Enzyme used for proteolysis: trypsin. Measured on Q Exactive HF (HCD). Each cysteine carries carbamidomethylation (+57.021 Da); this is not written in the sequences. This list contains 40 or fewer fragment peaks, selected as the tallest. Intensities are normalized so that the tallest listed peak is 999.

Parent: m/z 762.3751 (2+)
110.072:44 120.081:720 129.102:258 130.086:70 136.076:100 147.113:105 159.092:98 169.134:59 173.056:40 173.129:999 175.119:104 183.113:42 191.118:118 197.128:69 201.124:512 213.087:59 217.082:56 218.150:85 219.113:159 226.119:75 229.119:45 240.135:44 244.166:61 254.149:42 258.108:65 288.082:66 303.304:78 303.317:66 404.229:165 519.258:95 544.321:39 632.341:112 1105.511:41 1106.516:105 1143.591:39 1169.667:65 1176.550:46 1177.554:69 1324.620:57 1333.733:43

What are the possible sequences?
TVFASEQELDWAK (0.99)

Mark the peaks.
120.081  immonium F
129.102  y(1)-H2O
130.086  y(1)-NH3
147.113  y(1)
159.092  immonium W
173.129  a(2)
183.113  b(2)-H2O
191.118  int FA-CO
201.124  b(2)
217.082  int SE
218.150  y(2)
219.113  int FA
229.119  int LD
258.108  int EQ
404.229  y(3)
519.258  y(4)
632.341  y(5)
1105.511  y(9)
1176.550  y(10)